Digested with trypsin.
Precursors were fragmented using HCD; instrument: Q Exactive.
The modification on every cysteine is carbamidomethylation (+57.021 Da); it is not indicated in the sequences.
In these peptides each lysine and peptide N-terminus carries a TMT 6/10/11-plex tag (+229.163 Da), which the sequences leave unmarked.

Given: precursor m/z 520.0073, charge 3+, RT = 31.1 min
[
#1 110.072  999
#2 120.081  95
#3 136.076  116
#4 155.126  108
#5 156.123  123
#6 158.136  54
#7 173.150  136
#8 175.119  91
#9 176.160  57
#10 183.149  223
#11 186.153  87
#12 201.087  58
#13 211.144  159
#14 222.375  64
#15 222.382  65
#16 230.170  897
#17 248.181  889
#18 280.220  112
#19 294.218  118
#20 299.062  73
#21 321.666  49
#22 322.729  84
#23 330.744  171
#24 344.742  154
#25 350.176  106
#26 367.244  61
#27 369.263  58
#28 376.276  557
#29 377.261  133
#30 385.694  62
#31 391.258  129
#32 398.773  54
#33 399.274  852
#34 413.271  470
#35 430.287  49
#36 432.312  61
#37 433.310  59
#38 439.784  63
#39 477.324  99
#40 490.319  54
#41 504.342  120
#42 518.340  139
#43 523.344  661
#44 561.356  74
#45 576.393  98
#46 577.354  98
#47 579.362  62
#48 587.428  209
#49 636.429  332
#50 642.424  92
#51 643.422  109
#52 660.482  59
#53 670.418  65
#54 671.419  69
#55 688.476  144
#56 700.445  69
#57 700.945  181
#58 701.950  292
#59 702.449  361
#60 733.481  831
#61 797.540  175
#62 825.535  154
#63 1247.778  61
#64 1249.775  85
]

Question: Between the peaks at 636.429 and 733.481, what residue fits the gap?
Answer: The step is 97.052; proline (P) has residue mass 97.053 and matches it.

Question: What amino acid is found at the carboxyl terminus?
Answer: Lysine, i.e. K.

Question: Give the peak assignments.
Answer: 376.28: y1; 523.34: y2; 636.43: y3; 733.48: y4; 367.24: y4(2+); 587.43: b1; 294.22: b1(2+); 688.48: b2; 344.74: b2(2+); 825.54: b3; 413.27: b3(2+); 518.34: b5(2+); 660.48: a2; 797.54: a3; 183.15: internal PL-28; 211.14: internal PL; 110.07: immonium H; 120.08: immonium F; 230.17: cleaved tag

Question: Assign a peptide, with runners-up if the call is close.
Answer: {"KTHPLFK": 0.99}

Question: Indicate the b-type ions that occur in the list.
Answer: b1, b2, b3 and b5.

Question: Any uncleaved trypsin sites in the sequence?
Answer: 1 missed: after K1.